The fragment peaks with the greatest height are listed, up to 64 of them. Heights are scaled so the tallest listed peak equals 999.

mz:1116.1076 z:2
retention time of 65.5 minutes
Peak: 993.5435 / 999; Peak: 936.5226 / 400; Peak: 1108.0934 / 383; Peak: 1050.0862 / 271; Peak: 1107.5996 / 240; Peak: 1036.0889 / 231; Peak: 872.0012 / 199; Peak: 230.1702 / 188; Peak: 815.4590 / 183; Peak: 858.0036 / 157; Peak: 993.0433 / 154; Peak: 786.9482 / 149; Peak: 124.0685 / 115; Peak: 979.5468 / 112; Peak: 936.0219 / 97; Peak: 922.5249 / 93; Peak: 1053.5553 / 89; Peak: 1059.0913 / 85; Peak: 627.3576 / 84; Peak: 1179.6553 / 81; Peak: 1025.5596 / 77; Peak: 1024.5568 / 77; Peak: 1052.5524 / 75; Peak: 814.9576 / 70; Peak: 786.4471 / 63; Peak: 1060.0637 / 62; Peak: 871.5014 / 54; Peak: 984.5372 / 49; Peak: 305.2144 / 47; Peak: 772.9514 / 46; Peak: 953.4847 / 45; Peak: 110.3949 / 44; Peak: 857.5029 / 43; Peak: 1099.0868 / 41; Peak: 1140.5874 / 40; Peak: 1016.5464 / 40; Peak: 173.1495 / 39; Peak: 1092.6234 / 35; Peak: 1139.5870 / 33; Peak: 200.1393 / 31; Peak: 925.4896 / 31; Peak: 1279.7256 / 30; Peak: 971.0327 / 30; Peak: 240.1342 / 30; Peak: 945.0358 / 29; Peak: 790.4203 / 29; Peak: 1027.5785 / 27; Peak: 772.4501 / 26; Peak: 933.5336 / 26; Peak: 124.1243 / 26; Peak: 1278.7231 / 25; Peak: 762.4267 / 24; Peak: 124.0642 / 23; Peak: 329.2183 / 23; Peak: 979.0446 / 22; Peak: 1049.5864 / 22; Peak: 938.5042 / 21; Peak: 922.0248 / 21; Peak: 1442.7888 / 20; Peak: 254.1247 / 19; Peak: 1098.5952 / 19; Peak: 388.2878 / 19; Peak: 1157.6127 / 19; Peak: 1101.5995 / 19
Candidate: ISGVNRYYVSK(+304.21)GLENID
Certainty: firm
Monoisotopic mass: 2230.1918 Da; Matched intensity: 34%; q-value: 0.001; Protein match: NADH dehydrogenase [ubiquinone] 1 alpha subcomplex subunit 1 (Ndufa1, O35683); Position in protein: 54-70; Taxon: Mus musculus
Ion assignments: 1108.0934 -> parent-17^2+ M+1, 1107.5996 -> parent-17^2+, 993.0433 -> b15^2+, 936.0219 -> b14^2+, 1053.5553 -> b9 M+1, 627.3576 -> b6, 1179.6553 -> y8, 1025.5596 -> a9 M+1, 1024.5568 -> a9, 1052.5524 -> b9, 814.9576 -> b12^2+, 786.4471 -> b11^2+, 871.5014 -> b13^2+, 984.5372 -> b15-17^2+, 305.2144 -> intact tag, 953.4847 -> b8, 1140.5874 -> b10 M+1, 1092.6234 -> y7, 1139.5870 -> b10, 925.4896 -> a8, 1279.7256 -> y9 M+1, 240.1342 -> b3-18, 790.4203 -> b7, 1278.7231 -> y9, 762.4267 -> a7, 1049.5864 -> b16^2+

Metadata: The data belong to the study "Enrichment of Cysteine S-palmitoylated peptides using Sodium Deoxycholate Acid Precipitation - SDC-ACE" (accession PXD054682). Species listed for the study: Acyrthosiphon pisum and Mus musculus. Sample conditions: material: tissue membrane protein fraction (pooled TMT mix of six tissues); tmt channels: kidney, heart, brain, liver, brown adipose tissue, white adipose tissue (2 replicates each), tissue mixture; extract: SDC-ACE enriched de-palmitoylated peptides; method: TMTpro labelling, high pH RP fractionation, Orbitrap Exploris 480, HCD; fraction: high pH fraction 04. Proteins were cut into peptides with trypsin. Ions fragmented via HCD.